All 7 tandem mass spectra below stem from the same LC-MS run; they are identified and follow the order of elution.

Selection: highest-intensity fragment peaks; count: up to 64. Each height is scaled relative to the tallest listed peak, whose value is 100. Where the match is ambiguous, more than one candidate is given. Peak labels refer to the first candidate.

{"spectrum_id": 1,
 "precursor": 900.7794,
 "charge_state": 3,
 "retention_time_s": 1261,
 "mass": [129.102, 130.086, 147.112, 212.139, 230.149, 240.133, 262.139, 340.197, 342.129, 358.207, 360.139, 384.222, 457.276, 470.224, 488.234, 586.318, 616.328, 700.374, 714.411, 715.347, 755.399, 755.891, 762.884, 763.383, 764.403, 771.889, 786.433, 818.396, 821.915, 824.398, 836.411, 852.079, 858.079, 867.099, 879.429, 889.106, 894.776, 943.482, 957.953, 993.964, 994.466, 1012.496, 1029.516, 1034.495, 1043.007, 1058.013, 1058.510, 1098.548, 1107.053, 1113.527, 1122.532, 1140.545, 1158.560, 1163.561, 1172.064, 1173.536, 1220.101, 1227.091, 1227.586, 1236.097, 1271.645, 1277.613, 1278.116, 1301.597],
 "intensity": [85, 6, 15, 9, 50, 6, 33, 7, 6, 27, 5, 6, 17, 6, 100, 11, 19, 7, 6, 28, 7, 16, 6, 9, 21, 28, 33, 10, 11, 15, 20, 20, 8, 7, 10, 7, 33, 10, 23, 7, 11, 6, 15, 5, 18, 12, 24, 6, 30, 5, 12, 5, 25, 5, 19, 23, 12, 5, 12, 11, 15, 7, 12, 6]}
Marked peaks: 147.112: y1 +K, 262.139: y2 +D, 488.234: y4 +PE, 616.328: y5 +K, 786.433: y7 +GI, 1029.516: y9 +QD, 1158.560: y10 +E, 1271.645: y11 +I, 700.374: y12++ +K, 764.403: y13++ +Q, 821.915: y14++ +D, 879.429: y15++ +D, 993.964: y17++ +ND, 1058.013: y18++ +K, 1122.532: y19++ +E, 1172.064: y20++ +V, 1236.097: y21++ +Q, 824.398: y21+++, 867.099: y22+++ +K, 230.149: b2 +TK, 358.207: b3 +Q, 457.276: b4 +V, 586.318: b5 +E, 714.411: b6 +K, 943.482: b8 +ND, 1058.510: b9 +D, 1173.536: b10 +D, 1301.597: b11 +Q, 715.347: b12++ +K, 771.889: b13++ +I, 836.411: b14++ +E, 957.953: b16++ +QD, 1043.007: b18++ +GI, 1107.053: b19++ +K, 1220.101: b21++ +PE, 1277.613: b22++ +D, 129.102: y1-H2O, 130.086: y1-NH3, 470.224: y4-H2O, 1012.496: y9-NH3, 1140.545: y10-H2O, 755.399: y13-H2O++, 755.891: y13-NH3++, 1113.527: y19-H2O++, 1163.561: y20-NH3++, 1227.091: y21-H2O++, 1227.586: y21-NH3++, 212.139: b2-H2O, 340.197: b3-H2O, 762.884: b13-H2O++, 763.383: b13-NH3++, 1034.495: b18-NH3++, 1098.548: b19-NH3++, 894.776: parent-H2O+++, 342.129: internal-PED, 994.466: y17++ iso1, 1278.116: b22++ iso1
ID: TKQVEKNDDDQKIEQDGIKPEDK 99%
Calculated mass: 2699.3250 Da | Intensity explained: 94% | Cleavages seen: 18 of 22 | Species: Homo sapiens

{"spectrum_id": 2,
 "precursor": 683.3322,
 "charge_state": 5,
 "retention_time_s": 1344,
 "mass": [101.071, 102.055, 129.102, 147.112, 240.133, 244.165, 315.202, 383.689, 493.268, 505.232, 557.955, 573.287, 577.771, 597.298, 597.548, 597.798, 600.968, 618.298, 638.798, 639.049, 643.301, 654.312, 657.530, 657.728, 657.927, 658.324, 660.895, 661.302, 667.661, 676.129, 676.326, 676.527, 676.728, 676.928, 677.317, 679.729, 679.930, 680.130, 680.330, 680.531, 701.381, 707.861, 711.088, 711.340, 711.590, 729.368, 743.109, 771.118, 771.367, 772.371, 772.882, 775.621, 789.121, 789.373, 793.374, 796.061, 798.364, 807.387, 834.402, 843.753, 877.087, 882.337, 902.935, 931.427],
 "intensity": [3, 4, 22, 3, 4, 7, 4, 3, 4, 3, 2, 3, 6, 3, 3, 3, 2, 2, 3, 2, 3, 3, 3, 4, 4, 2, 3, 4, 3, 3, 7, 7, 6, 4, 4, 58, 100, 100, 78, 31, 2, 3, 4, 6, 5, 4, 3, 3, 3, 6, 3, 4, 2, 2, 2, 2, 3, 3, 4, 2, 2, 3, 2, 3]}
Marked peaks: 147.112: y1 +K, 244.165: y2 +P, 315.202: y3 +A, 573.287: y5 +EE, 701.381: y6 +K, 493.268: y10++, 707.861: y14++, 557.955: y16+++ +KE, 600.968: y17+++ +E, 667.661: y19+++ +AE, 729.368: y21+++ +GK, 796.061: y23+++ +AE, 834.402: y24+++ +D, 877.087: y25+++ +Q, 129.102: y1-H2O, 383.689: b7-H2O++, 505.232: b9-H2O++, 798.364: b15-NH3++, 102.055: a1, 679.729: parent-H2O^5, 679.930: parent-NH3^5, 101.071: immonium Q, 680.130: parent-NH3^5 iso1, 680.330: parent-NH3^5 iso2, 680.531: parent-NH3^5 iso3
ID: EGKEKPDQDAEGKAEEKEGEKDAAAAKEEAPK 90%
Calculated mass: 3411.6278 Da | Intensity explained: 77% | Cleavages seen: 14 of 31 | Species: Homo sapiens

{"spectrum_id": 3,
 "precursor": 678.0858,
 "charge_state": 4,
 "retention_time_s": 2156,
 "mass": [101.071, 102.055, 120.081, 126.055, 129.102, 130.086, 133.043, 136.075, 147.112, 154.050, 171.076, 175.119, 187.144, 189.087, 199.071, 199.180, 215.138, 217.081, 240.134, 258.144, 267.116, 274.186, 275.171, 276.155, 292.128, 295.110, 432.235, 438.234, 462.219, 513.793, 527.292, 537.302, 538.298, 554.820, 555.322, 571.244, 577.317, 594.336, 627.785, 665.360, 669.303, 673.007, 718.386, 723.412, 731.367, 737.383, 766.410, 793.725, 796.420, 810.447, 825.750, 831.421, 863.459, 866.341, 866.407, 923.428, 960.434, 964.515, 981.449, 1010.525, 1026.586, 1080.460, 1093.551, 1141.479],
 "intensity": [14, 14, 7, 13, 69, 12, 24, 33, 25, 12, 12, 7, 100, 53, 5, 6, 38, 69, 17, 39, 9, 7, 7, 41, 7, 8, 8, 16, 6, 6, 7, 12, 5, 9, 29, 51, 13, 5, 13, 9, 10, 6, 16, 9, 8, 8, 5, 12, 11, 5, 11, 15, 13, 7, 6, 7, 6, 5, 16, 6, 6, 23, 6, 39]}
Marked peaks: 147.112: y1 +K, 275.171: y2 +Q, 438.234: y3 +Y, 537.302: y4 +V, 665.360: y5 +Q, 766.410: y6 +T, 863.459: y7 +P, 432.235: y7++, 964.515: y8 +T, 1093.551: y9 +E, 796.420: y13++, 793.725: y20+++, 831.421: y21+++ +I, 217.081: b2 +SE, 129.102: y1-H2O, 130.086: y1-NH3, 258.144: y2-NH3, 731.367: y12-NH3++, 199.071: b2-H2O, 189.087: a2, 101.071: immonium Q, 102.055: immonium E, 136.075: immonium Y
ID: SEIGEKQDTELQEKETPTQVYQK as its M+1 isotope 90%
Calculated mass: 2707.3188 Da | Intensity explained: 42% | Cleavages seen: 12 of 22 | Species: Homo sapiens

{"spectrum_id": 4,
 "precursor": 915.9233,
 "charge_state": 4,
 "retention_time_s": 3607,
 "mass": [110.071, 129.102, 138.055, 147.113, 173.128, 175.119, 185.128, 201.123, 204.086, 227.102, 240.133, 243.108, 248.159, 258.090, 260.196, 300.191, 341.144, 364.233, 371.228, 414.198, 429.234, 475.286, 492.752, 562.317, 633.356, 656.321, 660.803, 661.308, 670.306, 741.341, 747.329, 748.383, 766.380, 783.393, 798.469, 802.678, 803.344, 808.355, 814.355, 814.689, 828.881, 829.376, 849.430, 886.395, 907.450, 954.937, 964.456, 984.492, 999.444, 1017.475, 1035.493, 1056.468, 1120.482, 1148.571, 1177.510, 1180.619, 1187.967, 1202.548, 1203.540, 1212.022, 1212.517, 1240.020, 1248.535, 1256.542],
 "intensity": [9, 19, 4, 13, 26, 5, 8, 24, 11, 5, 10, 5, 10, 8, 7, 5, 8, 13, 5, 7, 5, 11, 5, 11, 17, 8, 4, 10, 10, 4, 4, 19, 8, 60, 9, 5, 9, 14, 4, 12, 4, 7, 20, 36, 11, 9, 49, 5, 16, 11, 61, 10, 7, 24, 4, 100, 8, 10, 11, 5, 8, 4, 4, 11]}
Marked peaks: 147.113: y1 +K, 248.159: y2 +T, 475.286: y5 +GGL, 562.317: y6 +S, 633.356: y7 +A, 748.383: y8 +D, 849.430: y9 +T, 964.456: y10 +D, 1035.493: y11 +A, 1148.571: y12 +L, 201.123: b2 +SL, 300.191: b3 +V, 429.234: b4 +E, 828.881: b15++, 886.395: b16++ +D, 999.444: b18++ +PE, 1056.468: b19++ +N, 747.329: b20+++ +Q, 1177.510: b21++ +N, 814.355: b22+++ +S, 1256.542: b23++ +A, 129.102: y1-H2O, 1017.475: y11-H2O, 1212.022: b22-H2O++, 1212.517: b22-NH3++, 173.128: a2, 185.128: internal-AL, 227.102: internal-EP, 243.108: internal-NQ, 341.144: internal-PEN, 814.689: b22+++ iso1, 829.376: b15++ iso1
ID: SLVEPKEDEKGDDVDDPENQNSALADTDASGGLTK as its M+1 isotope 90%
Calculated mass: 3658.6606 Da | Intensity explained: 54% | Cleavages seen: 20 of 34 | Species: Homo sapiens

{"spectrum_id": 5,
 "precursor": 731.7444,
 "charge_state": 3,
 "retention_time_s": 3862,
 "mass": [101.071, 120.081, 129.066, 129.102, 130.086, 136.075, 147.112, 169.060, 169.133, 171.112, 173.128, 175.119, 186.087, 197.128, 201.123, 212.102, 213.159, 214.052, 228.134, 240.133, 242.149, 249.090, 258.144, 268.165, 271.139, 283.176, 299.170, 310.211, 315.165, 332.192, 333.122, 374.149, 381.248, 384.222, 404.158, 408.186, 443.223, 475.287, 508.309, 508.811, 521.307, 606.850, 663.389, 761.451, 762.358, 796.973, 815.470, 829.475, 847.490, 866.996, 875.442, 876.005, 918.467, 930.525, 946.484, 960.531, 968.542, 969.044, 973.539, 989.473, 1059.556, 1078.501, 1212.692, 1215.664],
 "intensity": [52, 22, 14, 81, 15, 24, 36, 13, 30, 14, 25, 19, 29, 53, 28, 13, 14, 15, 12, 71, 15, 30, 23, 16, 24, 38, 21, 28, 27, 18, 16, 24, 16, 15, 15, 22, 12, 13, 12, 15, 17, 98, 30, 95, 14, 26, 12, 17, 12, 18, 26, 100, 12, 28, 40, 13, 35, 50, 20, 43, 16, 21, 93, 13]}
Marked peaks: 147.112: y1 +K, 475.287: y4 +TQV, 829.475: y8, 930.525: y9 +T, 1212.692: y12 +PGK, 606.850: y12++, 663.389: y13++ +L, 761.451: y15++ +PV, 796.973: y16++ +A, 847.490: y17++ +T, 876.005: y18++ +G, 968.542: y20++ +GQ, 258.144: b3 +GSL, 315.165: b4 +G, 443.223: b5 +Q, 129.102: y1-H2O, 130.086: y1-NH3, 866.996: y18-H2O++, 240.133: b3-H2O, 169.133: internal-PV-CO, 171.112: internal-LG, 173.128: internal-SL-CO, 186.087: internal-GQ, 197.128: internal-PV, 201.123: internal-SL, 213.159: internal-VL, 228.134: internal-QV, 268.165: internal-APV, 283.176: internal-PGK, 299.170: internal-LGQ, 310.211: internal-PVL, 381.248: internal-APVL, 384.222: internal-PGKT, 101.071: immonium Q, 969.044: y20++ iso1
ID: GSLGQGTAPVLPGKTGPTVTQVK 99%
Calculated mass: 2192.2165 Da | Intensity explained: 70% | Cleavages seen: 12 of 22 | Species: Homo sapiens

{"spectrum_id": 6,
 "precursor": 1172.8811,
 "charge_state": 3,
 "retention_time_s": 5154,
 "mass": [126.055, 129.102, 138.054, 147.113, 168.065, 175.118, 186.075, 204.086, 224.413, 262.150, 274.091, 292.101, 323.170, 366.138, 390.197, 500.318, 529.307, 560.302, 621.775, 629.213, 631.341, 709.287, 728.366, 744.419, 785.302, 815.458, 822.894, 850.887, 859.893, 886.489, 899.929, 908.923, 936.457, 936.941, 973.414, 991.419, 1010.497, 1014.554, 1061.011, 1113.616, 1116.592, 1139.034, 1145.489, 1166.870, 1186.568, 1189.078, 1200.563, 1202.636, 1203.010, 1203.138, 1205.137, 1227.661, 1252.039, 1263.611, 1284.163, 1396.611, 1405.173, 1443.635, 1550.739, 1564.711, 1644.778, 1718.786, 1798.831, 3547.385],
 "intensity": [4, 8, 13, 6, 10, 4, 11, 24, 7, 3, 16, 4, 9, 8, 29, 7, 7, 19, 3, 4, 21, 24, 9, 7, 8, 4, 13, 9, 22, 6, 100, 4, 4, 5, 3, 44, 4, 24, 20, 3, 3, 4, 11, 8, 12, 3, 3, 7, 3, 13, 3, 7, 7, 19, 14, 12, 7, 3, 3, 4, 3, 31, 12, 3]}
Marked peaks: 147.113: y1 +K, 390.197: y4 +GGE, 560.302: y6 +GI, 631.341: y7 +A, 744.419: y8 +I, 815.458: y9 +A, 886.489: y10 +A, 1014.554: y12 +GA, 1113.616: y13 +V, 1227.661: y15 +GG, 1644.778: y18 +PC(cam)C(cam), 822.894: y18++, 1798.831: y20 +PG, 899.929: y20++, 1061.011: y24++, 1186.568: y27++ +PPG, 1263.611: y29++ +PG, 709.287: b8, 991.419: b11 +PGQ, 1145.489: b13 +PG, 621.775: b14++ +P, 1396.611: b16 +PG, 1718.786: b20, 859.893: b20++, 936.941: b22++ +PG, 1252.039: b28++, 1443.635: b33++, 129.102: y1-H2O, 973.414: b11-H2O, 850.887: b20-H2O++, 1166.870: parent-H2O+++, 323.170: internal-PPGA, 629.213: internal-PGPC(cam)C(cam)G
ID: GSEGSPGHPGQPGPPGPPGAPGPC(cam)C(cam)GGVGAAAIAGIGGEK 90%
Calculated mass: 3515.6310 Da | Intensity explained: 70% | Cleavages seen: 17 of 39 | Species: Homo sapiens

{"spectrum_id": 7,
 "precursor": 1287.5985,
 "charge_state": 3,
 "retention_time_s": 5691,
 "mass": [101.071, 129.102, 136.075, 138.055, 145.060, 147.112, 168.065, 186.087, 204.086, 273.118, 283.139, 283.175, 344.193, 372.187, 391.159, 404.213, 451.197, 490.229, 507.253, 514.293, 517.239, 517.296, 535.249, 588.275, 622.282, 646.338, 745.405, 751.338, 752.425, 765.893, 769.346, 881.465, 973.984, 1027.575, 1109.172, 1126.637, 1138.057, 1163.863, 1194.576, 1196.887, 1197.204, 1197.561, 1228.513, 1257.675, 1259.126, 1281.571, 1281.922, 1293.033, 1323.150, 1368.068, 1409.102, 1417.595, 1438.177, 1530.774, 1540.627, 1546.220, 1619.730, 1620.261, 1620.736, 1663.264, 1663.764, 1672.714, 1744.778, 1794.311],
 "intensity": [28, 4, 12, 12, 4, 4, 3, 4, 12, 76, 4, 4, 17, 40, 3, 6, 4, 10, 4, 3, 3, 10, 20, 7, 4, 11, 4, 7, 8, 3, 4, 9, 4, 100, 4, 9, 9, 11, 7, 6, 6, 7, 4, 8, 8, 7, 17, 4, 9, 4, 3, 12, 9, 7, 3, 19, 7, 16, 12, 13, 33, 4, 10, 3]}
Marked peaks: 147.112: y1 +K, 404.213: y3 +QE, 517.296: y4 +L, 646.338: y5 +E, 745.405: y6 +V, 1027.575: y9 +PGK, 514.293: y9++, 1126.637: y10 +V, 1257.675: y11 +M, 1530.774: y14 +GSE, 765.893: y14++, 973.984: y18++, 1138.057: y21++ +GRD, 1323.150: y25++, 1546.220: y29++, 1619.730: y30++ +F, 1663.264: y31++ +S, 1744.778: y32++ +Y, 1794.311: y33++ +V, 145.060: b2 +SG, 273.118: b3 +Q, 372.187: b4 +V, 535.249: b5 +Y, 622.282: b6 +S, 769.346: b7 +F, 129.102: y1-H2O, 517.239: b5-H2O, 751.338: b7-H2O, 1228.513: b24-H2O++, 1293.033: b25-H2O++, 344.193: a4, 507.253: a5, 1281.571: parent-NH3+++, 186.087: internal-GQ, 283.175: internal-PGK, 101.071: immonium Q, 136.075: immonium Y, 1663.764: y31++ iso1
ID: SGQVYSFGC(cam)NDEGALGRDTSVEGSEMVPGKVELQEK as its M+1 isotope 90%
Calculated mass: 3858.7676 Da | Intensity explained: 72% | Cleavages seen: 18 of 35 | Species: Homo sapiens

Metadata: The sample under study is from Homo sapiens. Sample conditions: method: strong cation exchange fractionation; extract: strong cation exchange peptide fraction; fraction: SCX fraction 4. The proteins underwent trypsin digestion. Method used for fragmentation: HCD.